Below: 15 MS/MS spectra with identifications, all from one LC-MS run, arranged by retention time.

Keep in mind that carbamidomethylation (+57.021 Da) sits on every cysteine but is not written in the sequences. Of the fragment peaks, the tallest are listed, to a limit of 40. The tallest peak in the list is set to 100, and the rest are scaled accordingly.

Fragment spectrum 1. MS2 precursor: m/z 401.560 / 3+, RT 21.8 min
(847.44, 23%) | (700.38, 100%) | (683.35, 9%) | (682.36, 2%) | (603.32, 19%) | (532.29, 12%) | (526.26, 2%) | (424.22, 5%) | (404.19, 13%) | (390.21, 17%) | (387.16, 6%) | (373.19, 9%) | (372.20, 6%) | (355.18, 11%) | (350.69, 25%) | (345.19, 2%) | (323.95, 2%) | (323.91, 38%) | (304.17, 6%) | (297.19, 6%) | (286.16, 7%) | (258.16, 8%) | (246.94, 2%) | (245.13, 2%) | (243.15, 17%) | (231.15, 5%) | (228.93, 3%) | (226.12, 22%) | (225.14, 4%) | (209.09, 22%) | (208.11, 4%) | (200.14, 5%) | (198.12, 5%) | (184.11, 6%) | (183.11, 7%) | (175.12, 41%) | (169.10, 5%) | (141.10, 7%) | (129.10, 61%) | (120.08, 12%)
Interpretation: INKFPAKNDR (confidence 0.99)
Explained intensity: 59%; Organism: Treponema denticola
Assigned peaks: 120.08 imm. F | 141.10 int PA-CO | 169.10 int PA | 175.12 y1 | 200.14 a2 | 243.15 b4-H2O^2 | 245.13 int FP | 297.19 int PAK | 350.69 y6^2 | 387.16 y3-NH3 | 390.21 int NKF | 404.19 y3 | 424.22 y7^2 | 526.26 int PAKND | 532.29 y4 | 603.32 y5 | 682.36 y6-H2O | 683.35 y6-NH3 | 700.38 y6 | 847.44 y7

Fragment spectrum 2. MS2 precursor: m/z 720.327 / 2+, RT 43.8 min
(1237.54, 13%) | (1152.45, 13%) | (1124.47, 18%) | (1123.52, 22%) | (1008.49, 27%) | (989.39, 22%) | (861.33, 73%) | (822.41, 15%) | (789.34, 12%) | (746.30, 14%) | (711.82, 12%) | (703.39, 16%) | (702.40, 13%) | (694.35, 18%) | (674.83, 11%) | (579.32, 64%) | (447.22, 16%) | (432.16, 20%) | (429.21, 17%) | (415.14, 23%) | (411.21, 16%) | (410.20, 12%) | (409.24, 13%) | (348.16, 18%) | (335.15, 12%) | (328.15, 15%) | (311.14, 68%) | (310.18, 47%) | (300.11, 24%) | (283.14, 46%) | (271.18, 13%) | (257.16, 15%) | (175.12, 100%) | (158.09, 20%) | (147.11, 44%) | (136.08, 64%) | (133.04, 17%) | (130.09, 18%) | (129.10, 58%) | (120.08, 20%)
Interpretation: CRDWQDQYLR (confidence 0.99)
Explained intensity: 52%; Organism: Treponema denticola
Assigned peaks: 133.04 a1 | 136.08 imm. Y | 158.09 y1-NH3 | 175.12 y1 | 271.18 y2-NH3 | 300.11 b2-NH3 | 415.14 b3-NH3 | 432.16 b3 | 579.32 y4 | 694.35 y5 | 711.82 parent-NH3^2 | 746.30 b5 | 822.41 y6 | 861.33 b6 | 989.39 b7 | 1008.49 y7 | 1123.52 y8 | 1152.45 b8

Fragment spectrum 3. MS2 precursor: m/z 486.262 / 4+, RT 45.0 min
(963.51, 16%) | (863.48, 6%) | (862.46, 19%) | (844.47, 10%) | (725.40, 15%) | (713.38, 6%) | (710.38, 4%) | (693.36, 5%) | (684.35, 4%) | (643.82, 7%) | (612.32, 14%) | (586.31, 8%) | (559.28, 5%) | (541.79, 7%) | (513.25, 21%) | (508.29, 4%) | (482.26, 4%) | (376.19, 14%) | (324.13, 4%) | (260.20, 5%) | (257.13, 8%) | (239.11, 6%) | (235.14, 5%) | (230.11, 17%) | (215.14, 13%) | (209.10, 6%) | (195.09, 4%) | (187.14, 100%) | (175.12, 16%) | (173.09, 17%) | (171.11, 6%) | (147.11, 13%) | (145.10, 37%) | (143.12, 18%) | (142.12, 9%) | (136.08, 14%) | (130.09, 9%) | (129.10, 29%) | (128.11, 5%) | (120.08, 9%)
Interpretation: TITAGLVDAHTHLVHGGSR (confidence 0.99)
Explained intensity: 74%; Organism: Treponema denticola
Assigned peaks: 143.12 int GL-CO | 145.10 int TA-CO | 171.11 int GL | 173.09 int TA | 175.12 y1 | 187.14 a2 | 195.09 int HG | 209.10 int AH | 215.14 b2 | 230.11 int TAG | 239.11 int HT | 257.13 y5^2 | 324.13 int DAH | 376.19 y4 | 482.26 y9^2 | 513.25 y5 | 541.79 y10-H2O^2 | 586.31 y11^2 | 612.32 y6 | 643.82 y12^2 | 684.35 y13-H2O^2 | 693.36 y13^2 | 725.40 y7 | 862.46 y8 | 963.51 y9

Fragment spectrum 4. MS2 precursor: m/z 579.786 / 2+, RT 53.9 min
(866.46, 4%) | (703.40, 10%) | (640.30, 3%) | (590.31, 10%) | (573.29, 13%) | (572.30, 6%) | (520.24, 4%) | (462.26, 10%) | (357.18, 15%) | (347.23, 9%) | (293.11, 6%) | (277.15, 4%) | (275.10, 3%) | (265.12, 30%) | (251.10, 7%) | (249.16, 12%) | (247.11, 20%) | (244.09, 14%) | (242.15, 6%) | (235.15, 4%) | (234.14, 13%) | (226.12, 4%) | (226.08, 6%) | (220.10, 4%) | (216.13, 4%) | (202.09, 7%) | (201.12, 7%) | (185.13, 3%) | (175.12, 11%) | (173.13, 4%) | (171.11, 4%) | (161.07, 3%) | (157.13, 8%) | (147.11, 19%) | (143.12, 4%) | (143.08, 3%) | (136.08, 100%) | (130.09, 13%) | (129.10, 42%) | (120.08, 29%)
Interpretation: EYYIQDLSK (confidence 0.99)
Explained intensity: 75%; Organism: Treponema denticola
Assigned peaks: 129.10 y1-H2O | 130.09 y1-NH3 | 136.08 imm. Y | 147.11 y1 | 173.13 int LS-CO | 201.12 int LS | 216.13 y2-H2O | 234.14 y2 | 242.15 int IQ | 244.09 int QD | 249.16 int YI-CO | 265.12 a2 | 275.10 b2-H2O | 277.15 int YI | 293.11 b2 | 347.23 y3 | 357.18 int IQD | 462.26 y4 | 520.24 int YIQD | 572.30 y5-H2O | 573.29 y5-NH3 | 590.31 y5 | 703.40 y6 | 866.46 y7

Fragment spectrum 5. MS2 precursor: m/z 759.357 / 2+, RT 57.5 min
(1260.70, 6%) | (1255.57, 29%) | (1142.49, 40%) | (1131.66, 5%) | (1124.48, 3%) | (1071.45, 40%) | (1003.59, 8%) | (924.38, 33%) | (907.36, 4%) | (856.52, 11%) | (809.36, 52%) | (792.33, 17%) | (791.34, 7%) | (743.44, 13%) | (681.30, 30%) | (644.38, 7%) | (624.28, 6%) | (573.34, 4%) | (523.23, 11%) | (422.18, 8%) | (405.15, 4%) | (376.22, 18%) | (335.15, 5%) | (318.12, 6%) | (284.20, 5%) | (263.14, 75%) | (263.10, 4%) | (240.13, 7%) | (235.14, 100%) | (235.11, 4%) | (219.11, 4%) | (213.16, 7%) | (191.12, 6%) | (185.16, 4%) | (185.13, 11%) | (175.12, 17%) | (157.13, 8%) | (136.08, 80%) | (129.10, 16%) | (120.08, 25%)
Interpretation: YVLAFDQGTTSCR (confidence 0.99)
Explained intensity: 89%; Organism: Treponema denticola
Assigned peaks: 120.08 imm. F | 136.08 imm. Y | 157.13 int LA-CO | 175.12 y1 | 185.13 int LA | 185.16 int VL-CO | 191.12 int AF-CO | 213.16 int VL | 219.11 int AF | 235.14 a2 | 263.10 int FD | 263.14 b2 | 284.20 int VLA | 318.12 y2-NH3 | 335.15 y2 | 376.22 b3 | 405.15 y3-NH3 | 422.18 y3 | 523.23 y4 | 624.28 y5 | 681.30 y6 | 791.34 y7-H2O | 792.33 y7-NH3 | 809.36 y7 | 907.36 y8-NH3 | 924.38 y8 | 1071.45 y9 | 1124.48 y10-H2O | 1142.49 y10 | 1255.57 y11

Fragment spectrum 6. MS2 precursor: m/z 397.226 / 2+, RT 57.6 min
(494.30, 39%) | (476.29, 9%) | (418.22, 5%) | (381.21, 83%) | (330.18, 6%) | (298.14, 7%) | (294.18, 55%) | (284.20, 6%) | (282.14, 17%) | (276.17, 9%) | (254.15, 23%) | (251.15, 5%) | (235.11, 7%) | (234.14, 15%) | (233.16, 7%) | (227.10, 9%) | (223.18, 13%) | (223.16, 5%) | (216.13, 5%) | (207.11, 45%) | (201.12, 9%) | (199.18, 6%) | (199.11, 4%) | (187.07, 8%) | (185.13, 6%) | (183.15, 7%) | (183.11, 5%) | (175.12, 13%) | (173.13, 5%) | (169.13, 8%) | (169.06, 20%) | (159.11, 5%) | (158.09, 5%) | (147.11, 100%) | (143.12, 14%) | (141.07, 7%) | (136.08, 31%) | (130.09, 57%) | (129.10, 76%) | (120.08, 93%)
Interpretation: EGILSFK (confidence 0.98)
Explained intensity: 76%; Organism: Treponema denticola
Assigned peaks: 120.08 imm. F | 129.10 y1-H2O | 130.09 y1-NH3 | 147.11 y1 | 169.06 b2-H2O | 173.13 int LS-CO | 183.11 int LS-H2O | 187.07 b2 | 201.12 int LS | 207.11 int SF-CO | 235.11 int SF | 276.17 y2-H2O | 282.14 b3-H2O | 284.20 int GIL | 294.18 y2 | 381.21 y3 | 476.29 y4-H2O | 494.30 y4

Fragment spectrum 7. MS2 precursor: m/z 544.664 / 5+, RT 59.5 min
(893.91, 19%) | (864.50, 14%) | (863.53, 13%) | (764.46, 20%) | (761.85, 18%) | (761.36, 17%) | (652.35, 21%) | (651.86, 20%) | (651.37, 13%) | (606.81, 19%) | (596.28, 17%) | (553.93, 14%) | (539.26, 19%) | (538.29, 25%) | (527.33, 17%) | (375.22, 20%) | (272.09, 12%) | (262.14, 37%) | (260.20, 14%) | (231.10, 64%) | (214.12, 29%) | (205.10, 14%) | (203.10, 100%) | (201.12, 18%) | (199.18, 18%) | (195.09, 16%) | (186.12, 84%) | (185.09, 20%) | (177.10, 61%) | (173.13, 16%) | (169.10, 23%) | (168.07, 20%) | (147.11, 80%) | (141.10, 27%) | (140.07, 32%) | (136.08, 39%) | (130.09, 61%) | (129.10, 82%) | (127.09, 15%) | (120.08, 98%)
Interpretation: NVGFDSSLIAGHGHDDRVCAYTSLK (confidence 0.90)
Explained intensity: 46%; Organism: Treponema denticola
Assigned peaks: 120.08 imm. F | 129.10 y1-H2O | 130.09 y1-NH3 | 136.08 imm. Y | 147.11 y1 | 186.12 a2 | 214.12 b2 | 260.20 y2 | 596.28 y16^3 | 606.81 y10^2 | 761.36 y13^2 | 761.85 y13^2 13C | 893.91 y16^2
Probable co-eluting peptide: TEVSTNHVLIYLDK/3 at m/z 544.63, with 231.10 b2 | 262.14 y2 | 375.22 y3 | 538.29 y4 | 651.37 y5 | 764.46 y6

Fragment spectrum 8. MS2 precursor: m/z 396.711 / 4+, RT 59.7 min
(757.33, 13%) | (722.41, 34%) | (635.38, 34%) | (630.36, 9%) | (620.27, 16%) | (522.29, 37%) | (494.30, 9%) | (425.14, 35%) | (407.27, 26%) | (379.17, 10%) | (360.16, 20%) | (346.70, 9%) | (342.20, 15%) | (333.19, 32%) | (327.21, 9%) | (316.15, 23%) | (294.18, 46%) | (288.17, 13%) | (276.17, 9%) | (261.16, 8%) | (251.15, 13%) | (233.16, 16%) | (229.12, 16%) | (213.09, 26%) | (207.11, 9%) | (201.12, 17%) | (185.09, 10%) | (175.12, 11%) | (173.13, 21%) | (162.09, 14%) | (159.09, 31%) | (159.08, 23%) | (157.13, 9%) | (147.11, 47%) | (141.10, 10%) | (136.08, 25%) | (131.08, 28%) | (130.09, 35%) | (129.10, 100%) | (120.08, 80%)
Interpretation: LKPDFIIHGDDWK (confidence 0.90)
Explained intensity: 44%; Organism: Treponema denticola
Assigned peaks: 120.08 imm. F | 129.10 y1-H2O | 130.09 y1-NH3 | 147.11 y1 | 159.09 imm. W | 333.19 y2 | 360.16 int PDF | 379.17 y6^2 | 425.14 int HGDD | 620.27 y5 | 757.33 y6
Probable co-eluting peptide: ASLDLFK/2 at m/z 397.23, with 159.08 b2 | 294.18 y2 | 407.27 y3 | 522.29 y4 | 635.38 y5 | 722.41 y6

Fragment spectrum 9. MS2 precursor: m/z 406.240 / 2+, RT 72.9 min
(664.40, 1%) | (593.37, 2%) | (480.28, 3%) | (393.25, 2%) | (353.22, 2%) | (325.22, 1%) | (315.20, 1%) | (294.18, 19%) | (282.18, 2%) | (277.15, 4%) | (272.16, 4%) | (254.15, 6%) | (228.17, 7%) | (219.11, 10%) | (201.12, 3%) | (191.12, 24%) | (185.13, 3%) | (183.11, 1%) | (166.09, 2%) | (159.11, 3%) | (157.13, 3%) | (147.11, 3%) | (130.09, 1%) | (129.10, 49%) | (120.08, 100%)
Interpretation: FALSVKF (confidence 0.99)
Explained intensity: 76%; Organism: Treponema denticola
Assigned peaks: 120.08 imm. F | 157.13 int AL-CO | 166.09 y1 | 183.11 int LS-H2O | 185.13 int AL | 191.12 a2 | 201.12 int LS | 219.11 b2 | 228.17 int VK | 254.15 int ALS-H2O | 272.16 int ALS | 277.15 y2-NH3 | 294.18 y2 | 315.20 int SVK | 393.25 y3 | 480.28 y4 | 593.37 y5 | 664.40 y6

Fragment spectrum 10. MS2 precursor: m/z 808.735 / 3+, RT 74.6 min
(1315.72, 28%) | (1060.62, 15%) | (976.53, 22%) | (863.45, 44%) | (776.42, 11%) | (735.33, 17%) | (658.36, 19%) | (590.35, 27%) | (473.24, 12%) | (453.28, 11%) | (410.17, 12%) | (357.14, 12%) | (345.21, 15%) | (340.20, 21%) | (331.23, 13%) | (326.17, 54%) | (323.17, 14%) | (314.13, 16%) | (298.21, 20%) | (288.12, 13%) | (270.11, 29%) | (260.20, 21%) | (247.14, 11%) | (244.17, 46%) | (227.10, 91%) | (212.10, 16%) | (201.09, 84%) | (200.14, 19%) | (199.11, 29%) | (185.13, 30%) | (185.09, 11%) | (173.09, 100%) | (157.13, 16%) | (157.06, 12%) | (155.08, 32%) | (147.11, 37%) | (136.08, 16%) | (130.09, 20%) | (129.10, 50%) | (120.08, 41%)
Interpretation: AESSPEVFFDPNKLSADGTTALK (confidence 0.90)
Explained intensity: 83%; Organism: Treponema denticola
Assigned peaks: 120.08 imm. F | 129.10 y1-H2O | 130.09 y1-NH3 | 147.11 y1 | 157.13 int AL-CO | 173.09 a2 | 185.09 int SP | 185.13 int AL | 199.11 int PE-CO | 201.09 b2 | 212.10 int PN | 227.10 int PE | 247.14 int VF | 260.20 y2 | 270.11 b3-H2O | 288.12 b3 | 314.13 int SPE | 326.17 int PEV | 331.23 y3 | 340.20 int PNK | 357.14 b4-H2O | 410.17 int FFD | 453.28 int PNKL | 473.24 int PEVF | 590.35 y6 | 658.36 y13^2 | 735.33 int PEVFFD | 776.42 y8 | 863.45 y9 | 976.53 y10 | 1315.72 y13

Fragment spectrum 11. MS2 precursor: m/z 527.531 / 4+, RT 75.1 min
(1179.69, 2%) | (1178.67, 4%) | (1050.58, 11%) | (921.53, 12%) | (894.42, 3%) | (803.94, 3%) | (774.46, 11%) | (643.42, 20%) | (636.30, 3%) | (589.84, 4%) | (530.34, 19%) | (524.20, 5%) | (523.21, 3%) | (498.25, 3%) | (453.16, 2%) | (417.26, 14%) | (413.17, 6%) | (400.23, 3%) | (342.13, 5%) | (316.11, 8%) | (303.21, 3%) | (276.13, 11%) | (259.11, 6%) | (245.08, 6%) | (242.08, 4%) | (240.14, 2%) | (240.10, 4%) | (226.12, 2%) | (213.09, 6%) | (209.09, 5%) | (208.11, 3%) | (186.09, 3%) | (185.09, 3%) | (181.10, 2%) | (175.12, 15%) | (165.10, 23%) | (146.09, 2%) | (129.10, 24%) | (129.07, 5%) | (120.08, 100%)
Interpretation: FQQPDEALKEFMLLNKR (confidence 0.99)
Explained intensity: 74%; Organism: Treponema denticola
Assigned peaks: 120.08 imm. F | 175.12 y1 | 185.09 int PD-CO | 213.09 int PD | 226.12 int QP | 245.08 int DE | 259.11 b2-NH3 | 276.13 b2 | 303.21 y2 | 316.11 int DEA | 342.13 int PDE | 400.23 y3-NH3 | 413.17 int PDEA | 417.26 y3 | 530.34 y4 | 589.84 y9^2 | 643.42 y5 | 774.46 y6 | 803.94 y13^2 | 921.53 y7 | 1050.58 y8 | 1178.67 y9

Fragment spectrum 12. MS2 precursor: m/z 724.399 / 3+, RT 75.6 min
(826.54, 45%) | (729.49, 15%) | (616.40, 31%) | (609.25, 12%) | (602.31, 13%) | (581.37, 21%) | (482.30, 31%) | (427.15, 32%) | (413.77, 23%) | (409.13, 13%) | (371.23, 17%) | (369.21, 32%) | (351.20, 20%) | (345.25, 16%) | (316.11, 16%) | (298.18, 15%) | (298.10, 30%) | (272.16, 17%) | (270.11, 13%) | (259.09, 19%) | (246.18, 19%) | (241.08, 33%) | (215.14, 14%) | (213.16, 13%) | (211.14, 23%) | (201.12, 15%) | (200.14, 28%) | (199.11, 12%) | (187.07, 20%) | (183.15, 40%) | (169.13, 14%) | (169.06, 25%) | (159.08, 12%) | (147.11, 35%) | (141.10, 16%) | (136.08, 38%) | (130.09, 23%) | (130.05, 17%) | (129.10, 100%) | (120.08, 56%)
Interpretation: EGEEISVKLDSSAPLSAIVVK (confidence 0.90)
Explained intensity: 59%; Organism: Treponema denticola
Assigned peaks: 129.10 y1-H2O | 130.09 y1-NH3 | 147.11 y1 | 159.08 a2 | 169.06 b2-H2O | 187.07 b2 | 246.18 y2 | 272.16 int LSA | 298.10 b3-H2O | 298.18 int PLS | 316.11 b3 | 345.25 y3 | 369.21 int SAPL | 371.23 int SAIV | 413.77 y8^2 | 427.15 b4-H2O | 482.30 int PLSAI | 581.37 int PLSAIV | 616.40 y6 | 729.49 y7 | 826.54 y8

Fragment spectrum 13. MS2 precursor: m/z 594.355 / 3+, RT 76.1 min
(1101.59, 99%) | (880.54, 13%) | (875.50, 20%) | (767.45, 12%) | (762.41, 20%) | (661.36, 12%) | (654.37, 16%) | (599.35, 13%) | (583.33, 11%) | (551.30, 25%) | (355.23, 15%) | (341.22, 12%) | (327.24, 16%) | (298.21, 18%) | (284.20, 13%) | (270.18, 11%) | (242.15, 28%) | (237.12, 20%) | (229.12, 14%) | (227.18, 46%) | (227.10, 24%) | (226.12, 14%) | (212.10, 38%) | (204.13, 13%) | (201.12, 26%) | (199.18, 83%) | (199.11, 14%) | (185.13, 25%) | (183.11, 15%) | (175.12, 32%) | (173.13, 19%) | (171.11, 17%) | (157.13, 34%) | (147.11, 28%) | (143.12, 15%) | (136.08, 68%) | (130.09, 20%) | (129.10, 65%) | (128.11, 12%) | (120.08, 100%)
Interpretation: IIAIGLVPELTSEAAKR (confidence 0.90)
Explained intensity: 39%; Organism: Treponema denticola
Assigned peaks: 175.12 y1 | 199.18 a2 | 227.18 b2 | 242.15 int AIG | 270.18 int GLV | 284.20 int IGL | 298.21 b3 | 355.23 int IAIG | 551.30 y10^2 | 661.36 y6 | 762.41 y7 | 875.50 y8 | 1101.59 y10

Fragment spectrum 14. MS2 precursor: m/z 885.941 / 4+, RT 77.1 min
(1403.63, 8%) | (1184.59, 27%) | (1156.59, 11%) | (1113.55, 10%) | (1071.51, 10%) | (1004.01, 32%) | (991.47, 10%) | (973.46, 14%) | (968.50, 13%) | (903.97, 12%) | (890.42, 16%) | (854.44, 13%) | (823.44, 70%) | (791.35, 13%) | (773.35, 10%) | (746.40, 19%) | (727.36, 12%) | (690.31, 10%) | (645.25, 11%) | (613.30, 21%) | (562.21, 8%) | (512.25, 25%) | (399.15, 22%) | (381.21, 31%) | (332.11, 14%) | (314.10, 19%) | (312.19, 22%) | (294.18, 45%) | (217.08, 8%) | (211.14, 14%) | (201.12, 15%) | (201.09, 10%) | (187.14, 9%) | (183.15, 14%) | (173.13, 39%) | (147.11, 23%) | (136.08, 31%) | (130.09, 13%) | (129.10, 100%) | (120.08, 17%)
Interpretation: SIKPEGDYTVDDTIAEVTDERGNVIPLTMSFK (confidence 0.99)
Explained intensity: 88%; Organism: Treponema denticola
Assigned peaks: 120.08 imm. F | 129.10 y1-H2O | 130.09 y1-NH3 | 136.08 imm. Y | 147.11 y1 | 173.13 a2 | 183.15 int IP-CO | 201.09 int AE | 201.12 b2 | 211.14 int IP | 217.08 int DT | 294.18 y2 | 312.19 b3-NH3 | 314.10 int DDT-H2O | 332.11 int DDT | 381.21 y3 | 399.15 int PEGD | 512.25 y4 | 562.21 int PEGDY | 613.30 y5 | 727.36 b7 | 746.40 y13^2 | 823.44 y7 | 854.44 y15^2 | 890.42 b8 | 903.97 y16^2 | 968.50 y17^2 | 973.46 b9-H2O | 991.47 b9 | 1004.01 y18^2 | 1071.51 y29^3 | 1403.63 b13-H2O

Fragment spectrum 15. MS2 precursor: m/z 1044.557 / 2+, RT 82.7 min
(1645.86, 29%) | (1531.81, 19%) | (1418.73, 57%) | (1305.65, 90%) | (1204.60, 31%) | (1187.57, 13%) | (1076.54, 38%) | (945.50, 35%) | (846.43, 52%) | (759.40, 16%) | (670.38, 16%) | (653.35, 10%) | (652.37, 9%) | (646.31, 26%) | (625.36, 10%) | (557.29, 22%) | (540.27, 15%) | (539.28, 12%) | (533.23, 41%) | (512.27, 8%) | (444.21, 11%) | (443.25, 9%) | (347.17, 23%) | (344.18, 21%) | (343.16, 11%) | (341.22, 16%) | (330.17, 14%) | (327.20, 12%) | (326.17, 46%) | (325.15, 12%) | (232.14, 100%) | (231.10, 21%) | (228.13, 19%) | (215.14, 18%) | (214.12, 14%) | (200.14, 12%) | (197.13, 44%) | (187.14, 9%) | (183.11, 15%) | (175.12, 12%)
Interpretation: ITEVNLLTQMVSLLGEDGR (confidence 0.99)
Explained intensity: 97%; Organism: Treponema denticola
Assigned peaks: 175.12 y1 | 187.14 a2 | 197.13 b2-H2O | 200.14 int NL-CO | 214.12 int VN | 215.14 b2 | 228.13 int NL | 231.10 int TE | 232.14 y2 | 325.15 int EVN-H2O | 326.17 b3-H2O | 327.20 int VNL | 330.17 int TEV | 341.22 int NLL | 343.16 int EVN | 344.18 b3 | 347.17 y3 | 443.25 b4 | 444.21 int TEVN | 533.23 y5 | 539.28 b5-H2O | 540.27 b5-NH3 | 557.29 b5 | 646.31 y6 | 652.37 b6-H2O | 653.35 b6-NH3 | 670.38 b6 | 759.40 y7 | 846.43 y8 | 945.50 y9 | 1076.54 y10 | 1187.57 y11-NH3 | 1204.60 y11 | 1305.65 y12 | 1418.73 y13 | 1531.81 y14 | 1645.86 y15

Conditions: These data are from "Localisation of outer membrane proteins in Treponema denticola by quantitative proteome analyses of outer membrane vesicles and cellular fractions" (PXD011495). The sample was taken from Treponema denticola ATCC 35405. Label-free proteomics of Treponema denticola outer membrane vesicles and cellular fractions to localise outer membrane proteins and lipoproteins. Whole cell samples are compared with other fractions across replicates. Sample conditions: strain: ATCC 35405. Digested with trypsin. These spectra were measured on Q Exactive.